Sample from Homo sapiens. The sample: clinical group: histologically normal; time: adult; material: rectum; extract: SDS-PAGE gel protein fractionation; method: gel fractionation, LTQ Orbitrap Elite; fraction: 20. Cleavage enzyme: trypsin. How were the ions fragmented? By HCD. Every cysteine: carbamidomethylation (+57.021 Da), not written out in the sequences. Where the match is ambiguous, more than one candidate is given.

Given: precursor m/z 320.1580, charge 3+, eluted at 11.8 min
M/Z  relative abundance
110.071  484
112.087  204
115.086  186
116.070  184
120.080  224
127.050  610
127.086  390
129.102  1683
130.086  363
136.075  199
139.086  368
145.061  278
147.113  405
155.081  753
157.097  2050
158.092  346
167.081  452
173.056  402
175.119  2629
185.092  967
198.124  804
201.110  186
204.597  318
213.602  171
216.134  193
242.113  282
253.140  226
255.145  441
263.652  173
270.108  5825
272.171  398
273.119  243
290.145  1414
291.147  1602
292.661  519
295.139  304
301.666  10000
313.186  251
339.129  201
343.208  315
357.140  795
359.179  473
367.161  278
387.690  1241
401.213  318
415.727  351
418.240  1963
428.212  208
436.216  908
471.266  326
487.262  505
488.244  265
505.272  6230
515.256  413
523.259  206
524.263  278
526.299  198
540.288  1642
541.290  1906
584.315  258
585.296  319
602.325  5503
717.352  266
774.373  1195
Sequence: SPGDPSKDR, near certain
Mods: none; Molecular formula: C38H63N13O16; Calculated mass: 957.4516 Da; Intensity explained: 81%; Bond coverage: 8 of 8; Protein's organism: Homo sapiens; Neutral mass: 957.452 Da
Annotation: [(175.119, "y1"), (290.145, "y2"), (418.240, "y3"), (505.272, "y4"), (253.140, "y4^2+"), (602.325, "y5"), (301.666, "y5^2+"), (717.352, "y6"), (359.179, "y6^2+"), (774.373, "y7"), (387.690, "y7^2+"), (436.216, "y8^2+"), (291.147, "y8^3+"), (185.092, "b2"), (242.113, "b3"), (357.140, "b4"), (158.092, "y1-NH3"), (273.119, "y2-NH3"), (401.213, "y3-NH3"), (201.110, "y3-NH3^2+"), (487.262, "y4-H2O"), (488.244, "y4-NH3"), (584.315, "y5-H2O"), (585.296, "y5-NH3"), (292.661, "y5-H2O^2+"), (167.081, "b2-H2O"), (339.129, "b4-H2O"), (157.097, "a2"), (127.086, "PG-CO internal"), (145.061, "GD-CO internal"), (155.081, "PG internal"), (173.056, "GD internal"), (198.124, "SK-H2O internal"), (216.134, "SK internal"), (270.108, "PGD internal"), (313.186, "PSK internal"), (367.161, "PGDP internal"), (428.212, "DPSK internal"), (112.087, "imm(R-NH3)")]